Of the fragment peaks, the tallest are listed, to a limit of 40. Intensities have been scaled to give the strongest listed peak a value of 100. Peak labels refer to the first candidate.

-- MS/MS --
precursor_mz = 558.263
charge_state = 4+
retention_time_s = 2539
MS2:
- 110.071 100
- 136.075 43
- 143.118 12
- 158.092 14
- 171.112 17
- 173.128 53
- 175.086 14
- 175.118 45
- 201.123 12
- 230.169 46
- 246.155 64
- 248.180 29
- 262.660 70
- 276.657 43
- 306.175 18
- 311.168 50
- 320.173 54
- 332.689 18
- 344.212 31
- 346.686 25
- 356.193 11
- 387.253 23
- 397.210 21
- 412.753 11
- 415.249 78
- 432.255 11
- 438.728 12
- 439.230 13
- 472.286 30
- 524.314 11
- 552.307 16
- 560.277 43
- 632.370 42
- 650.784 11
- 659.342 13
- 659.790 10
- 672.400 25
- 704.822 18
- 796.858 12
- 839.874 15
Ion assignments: no ion series assigned
Best match: unassigned
Precursor neutral mass: 2229.023 Da

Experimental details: Sample source (organism): Mus musculus. Sample details: material: CD4+ T cell blasts; extract: streptavidin affinity purification; mixed: p110δ-AviTag vs control pull-down, unstimulated vs TCR-stimulated. Digestion was done with trypsin. Recorded with HCD fragmentation (instrument: Q Exactive Plus).